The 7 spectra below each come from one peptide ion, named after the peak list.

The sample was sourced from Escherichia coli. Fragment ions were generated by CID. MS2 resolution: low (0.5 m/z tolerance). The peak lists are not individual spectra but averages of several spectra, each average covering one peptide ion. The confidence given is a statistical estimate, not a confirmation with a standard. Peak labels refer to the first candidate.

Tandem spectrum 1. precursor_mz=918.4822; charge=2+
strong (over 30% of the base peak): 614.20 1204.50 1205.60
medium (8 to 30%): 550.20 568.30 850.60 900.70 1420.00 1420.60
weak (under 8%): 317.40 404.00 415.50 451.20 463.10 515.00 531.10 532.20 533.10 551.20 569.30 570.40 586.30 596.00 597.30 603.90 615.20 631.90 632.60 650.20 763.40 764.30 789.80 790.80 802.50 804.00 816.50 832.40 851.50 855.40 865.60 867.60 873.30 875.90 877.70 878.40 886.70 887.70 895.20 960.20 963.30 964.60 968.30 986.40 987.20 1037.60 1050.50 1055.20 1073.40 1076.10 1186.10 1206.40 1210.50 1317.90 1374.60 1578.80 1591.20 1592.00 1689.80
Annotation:
763.40 y7
850.60 y8 +S
963.30 y9 +I
1050.50 y10 +S
1204.50 y12 +PG
1374.60 y14 +GI
1578.80 y16 +GM[Oxidation]
873.30 b10
986.40 b11 +I
1073.40 b12 +S
1689.80 b18
614.20 b7-H2O
855.40 b10-H2O
968.30 b11-H2O
615.20 b7-H2O isotope
764.30 y7 isotope
851.50 y8 isotope
1205.60 y12 isotope
Hits:
- GTVGM[Oxidation]GIPGSISPYTGVVK | near certain
Order taken from the database: G1-V3, G4-M5, G6-I7, P8-G9, P13-V18

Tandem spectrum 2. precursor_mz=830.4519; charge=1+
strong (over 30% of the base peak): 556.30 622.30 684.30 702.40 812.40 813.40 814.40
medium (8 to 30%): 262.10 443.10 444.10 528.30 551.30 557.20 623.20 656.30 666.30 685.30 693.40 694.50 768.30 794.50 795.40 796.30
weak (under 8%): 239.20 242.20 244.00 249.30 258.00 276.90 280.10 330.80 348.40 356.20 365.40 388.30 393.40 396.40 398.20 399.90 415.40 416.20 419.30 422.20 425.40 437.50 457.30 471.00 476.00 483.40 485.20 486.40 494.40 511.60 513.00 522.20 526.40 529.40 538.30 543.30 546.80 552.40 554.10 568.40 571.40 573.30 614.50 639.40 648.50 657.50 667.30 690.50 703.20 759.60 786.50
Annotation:
551.30 y4
622.30 y5 +A
693.40 y6 +A
443.10 b4
556.30 b5 +I
684.30 b6 +Q
666.30 b6-H2O
528.30 a5
656.30 a6
812.40 p-H2O
444.10 b4 isotope
552.40 y4 isotope
557.20 b5 isotope
623.20 y5 isotope
667.30 b6-H2O isotope
685.30 b6 isotope
694.50 y6 isotope
Hits:
- HAAYIQK | near certain
Order taken from the database: none

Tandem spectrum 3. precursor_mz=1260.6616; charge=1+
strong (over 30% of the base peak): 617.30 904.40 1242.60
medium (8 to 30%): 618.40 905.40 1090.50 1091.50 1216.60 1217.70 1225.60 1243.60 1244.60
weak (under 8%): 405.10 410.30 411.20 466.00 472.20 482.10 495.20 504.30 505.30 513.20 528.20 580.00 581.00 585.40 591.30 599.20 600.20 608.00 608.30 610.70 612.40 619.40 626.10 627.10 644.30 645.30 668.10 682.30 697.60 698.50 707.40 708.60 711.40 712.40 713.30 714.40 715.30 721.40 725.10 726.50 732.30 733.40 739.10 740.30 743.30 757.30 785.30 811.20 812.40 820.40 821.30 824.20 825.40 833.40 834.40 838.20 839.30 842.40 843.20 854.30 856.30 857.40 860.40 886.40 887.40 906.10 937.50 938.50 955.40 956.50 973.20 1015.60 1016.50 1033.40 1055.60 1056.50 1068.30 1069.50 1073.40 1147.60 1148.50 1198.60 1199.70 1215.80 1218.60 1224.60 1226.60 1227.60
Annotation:
617.30 y5
732.30 y6 +D
904.40 y8 +AT
1090.50 y10 +GE
1242.60 p-H2O
618.40 y5 isotope
733.40 y6 isotope
905.40 y8 isotope
1091.50 y10 isotope
Hits:
- LGGEATDIVVMR | near certain
Order taken from the database: L1-G2, G3-E4, A5-T6, I8-R12

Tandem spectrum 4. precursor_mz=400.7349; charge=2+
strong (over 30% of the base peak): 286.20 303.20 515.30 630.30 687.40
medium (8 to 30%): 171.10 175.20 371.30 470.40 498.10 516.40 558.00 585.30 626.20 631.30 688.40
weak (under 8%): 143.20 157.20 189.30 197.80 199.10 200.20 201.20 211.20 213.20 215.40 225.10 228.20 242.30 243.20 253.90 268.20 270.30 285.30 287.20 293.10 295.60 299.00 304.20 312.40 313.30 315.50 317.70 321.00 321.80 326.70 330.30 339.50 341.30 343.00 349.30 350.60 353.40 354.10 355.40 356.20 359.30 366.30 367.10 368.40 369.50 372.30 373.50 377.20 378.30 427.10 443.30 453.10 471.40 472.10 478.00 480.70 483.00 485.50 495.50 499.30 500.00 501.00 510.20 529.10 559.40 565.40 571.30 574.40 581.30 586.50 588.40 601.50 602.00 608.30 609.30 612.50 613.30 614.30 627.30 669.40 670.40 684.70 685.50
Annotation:
175.20 y1 +R
303.20 y2 +Q
515.30 y4 +LV
630.30 y5 +D
687.40 y6 +G
171.10 b2 +IG
286.20 b3 +D
626.20 b6 +LVQ
613.30 y5-NH3
669.40 y6-H2O
608.30 b6-H2O
143.20 a2
516.40 y4 isotope
627.30 b6 isotope
631.30 y5 isotope
688.40 y6 isotope
Hits:
- IGDLVQR | very likely
Order taken from the database: L4-V5

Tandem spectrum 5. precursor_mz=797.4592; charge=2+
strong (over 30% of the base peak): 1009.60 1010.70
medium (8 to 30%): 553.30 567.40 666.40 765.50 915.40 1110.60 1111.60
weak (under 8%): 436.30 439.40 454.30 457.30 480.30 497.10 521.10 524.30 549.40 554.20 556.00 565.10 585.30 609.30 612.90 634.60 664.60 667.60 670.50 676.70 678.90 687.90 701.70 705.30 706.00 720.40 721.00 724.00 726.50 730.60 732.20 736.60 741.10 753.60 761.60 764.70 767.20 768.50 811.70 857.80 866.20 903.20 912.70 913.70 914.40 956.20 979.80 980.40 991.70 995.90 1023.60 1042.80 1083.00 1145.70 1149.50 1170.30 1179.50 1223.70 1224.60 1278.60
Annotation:
553.30 y5
666.40 y6 +L
765.50 y7 +V
1009.60 y9 +PF
1110.60 y10 +T
1223.70 y11 +L
585.30 b6
567.40 b6-H2O
1023.60 b10-H2O
554.20 y5 isotope
667.60 y6 isotope
1010.70 y9 isotope
1111.60 y10 isotope
1224.60 y11 isotope
Hits:
- LAGELTPFVLHVAAR | near certain
Order taken from the database: L1-E4, P7-F8, H11-R15

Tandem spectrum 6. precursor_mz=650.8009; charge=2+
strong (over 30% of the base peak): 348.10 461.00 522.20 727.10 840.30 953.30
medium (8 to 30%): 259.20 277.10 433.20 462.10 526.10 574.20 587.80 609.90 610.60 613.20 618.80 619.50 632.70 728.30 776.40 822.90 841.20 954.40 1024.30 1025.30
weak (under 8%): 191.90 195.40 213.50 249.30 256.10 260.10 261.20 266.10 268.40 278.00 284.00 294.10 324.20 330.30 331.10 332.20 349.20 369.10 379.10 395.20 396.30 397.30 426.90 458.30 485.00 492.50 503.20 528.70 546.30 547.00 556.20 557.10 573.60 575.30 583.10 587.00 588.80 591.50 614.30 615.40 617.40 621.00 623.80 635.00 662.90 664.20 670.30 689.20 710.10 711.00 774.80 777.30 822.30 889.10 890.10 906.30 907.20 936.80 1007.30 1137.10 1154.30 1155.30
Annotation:
294.10 y2 +M[Oxidation]K
395.20 y3 +T
526.10 y4 +M
613.20 y5 +S
727.10 y6 +N
840.30 y7 +I
953.30 y8 +I
1024.30 y9 +A
348.10 b3 +M[Oxidation]EA
461.00 b4 +I
574.20 b5 +I
906.30 b8 +NSM
710.10 y6-NH3
822.30 y7-H2O
556.20 b5-H2O
670.30 b6-H2O
433.20 a4
277.10 b2 or y2-NH3
462.10 b4 isotope
575.30 b5 isotope
614.30 y5 isotope
711.00 y6-NH3 isotope
841.20 y7 isotope
954.40 y8 isotope
1025.30 y9 isotope
Hits:
- M[Oxidation]EAIINSMTM[Oxidation]K | very likely
- M[Oxidation]EAIINSM[Oxidation]TMK | long shot
Order taken from the database: M1-E2, M10-K11

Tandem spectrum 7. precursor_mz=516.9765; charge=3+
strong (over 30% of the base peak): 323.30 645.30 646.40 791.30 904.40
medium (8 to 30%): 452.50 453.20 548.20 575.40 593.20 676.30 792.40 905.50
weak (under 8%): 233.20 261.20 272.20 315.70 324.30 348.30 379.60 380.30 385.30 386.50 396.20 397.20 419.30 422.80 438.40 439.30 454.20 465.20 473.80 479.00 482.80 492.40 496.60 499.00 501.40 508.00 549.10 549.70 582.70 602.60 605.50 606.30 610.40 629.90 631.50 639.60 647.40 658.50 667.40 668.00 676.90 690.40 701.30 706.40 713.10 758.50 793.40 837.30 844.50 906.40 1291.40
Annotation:
272.20 y2 +PR
385.30 y3 +L
548.20 y4 +Y
645.30 y5 +P
758.50 y6 +L
605.50 b6
791.30 b8 +GE
396.20 b8(2+)
904.40 b9 +L
453.20 b9(2+)
501.40 b10(2+) +P
639.60 b12(2+) +YL
549.10 y4 isotope
646.40 y5 isotope
792.40 b8 isotope
905.50 b9 isotope
Hits:
- LPAPLIGELPYLPR | near certain
Order taken from the database: L1-I6, G7-E8, P13-R14